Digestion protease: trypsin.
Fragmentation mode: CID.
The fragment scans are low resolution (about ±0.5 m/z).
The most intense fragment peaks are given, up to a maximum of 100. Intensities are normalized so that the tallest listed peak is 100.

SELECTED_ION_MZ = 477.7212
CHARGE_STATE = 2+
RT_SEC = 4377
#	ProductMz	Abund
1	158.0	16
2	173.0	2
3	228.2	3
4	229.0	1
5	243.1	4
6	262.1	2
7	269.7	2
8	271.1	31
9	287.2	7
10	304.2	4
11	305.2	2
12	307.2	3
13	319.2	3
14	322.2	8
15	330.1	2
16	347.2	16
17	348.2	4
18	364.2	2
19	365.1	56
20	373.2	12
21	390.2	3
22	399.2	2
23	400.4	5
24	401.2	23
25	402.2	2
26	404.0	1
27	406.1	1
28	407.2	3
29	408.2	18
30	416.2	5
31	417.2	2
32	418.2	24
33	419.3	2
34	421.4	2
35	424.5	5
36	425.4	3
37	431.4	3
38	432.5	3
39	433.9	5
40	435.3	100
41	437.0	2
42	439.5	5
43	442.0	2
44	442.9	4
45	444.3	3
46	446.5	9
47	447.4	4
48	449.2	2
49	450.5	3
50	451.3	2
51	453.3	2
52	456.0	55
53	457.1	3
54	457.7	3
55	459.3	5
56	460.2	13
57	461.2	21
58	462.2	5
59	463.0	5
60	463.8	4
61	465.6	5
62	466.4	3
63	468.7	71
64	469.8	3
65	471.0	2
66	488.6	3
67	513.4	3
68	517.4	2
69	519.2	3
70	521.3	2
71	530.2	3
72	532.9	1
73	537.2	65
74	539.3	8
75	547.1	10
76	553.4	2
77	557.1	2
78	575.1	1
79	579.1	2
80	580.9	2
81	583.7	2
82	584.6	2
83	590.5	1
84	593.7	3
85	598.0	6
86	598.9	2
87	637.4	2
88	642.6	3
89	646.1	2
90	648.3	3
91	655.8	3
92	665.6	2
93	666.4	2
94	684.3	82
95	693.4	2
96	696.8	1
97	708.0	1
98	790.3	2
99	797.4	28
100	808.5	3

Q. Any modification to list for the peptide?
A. Yes. Modification entry: carbamylation on the N-terminus and carbamidomethylation on C6.

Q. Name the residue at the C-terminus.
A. Residue: lysine (K).

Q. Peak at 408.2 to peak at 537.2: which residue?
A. The residue mass of glutamate (E) is 129.0, which matches the gap of 129.0.

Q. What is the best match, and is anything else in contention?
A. [Carbamyl]-NLFETC[Carbamidomethyl]K
ID confidence: 85%
Also possible: none in contention

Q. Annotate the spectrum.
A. 158.0 [b1] | 243.1 [a2] | 271.1 [b2] | 307.2 [y2] | 401.2 [b3-NH3] | 402.2 [b3-NH3 M+1] | 408.2 [y3] | 418.2 [b3] | 419.3 [b3 M+1] | 468.7 [prec-H2O^2] | 530.2 [b4-NH3] | 537.2 [y4] | 547.1 [b4] | 648.3 [b5] | 684.3 [y5] | 797.4 [y6]

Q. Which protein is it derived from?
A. Succinate--CoA ligase [ADP-forming] subunit alpha (sucD, P80865), residues 292 to 298.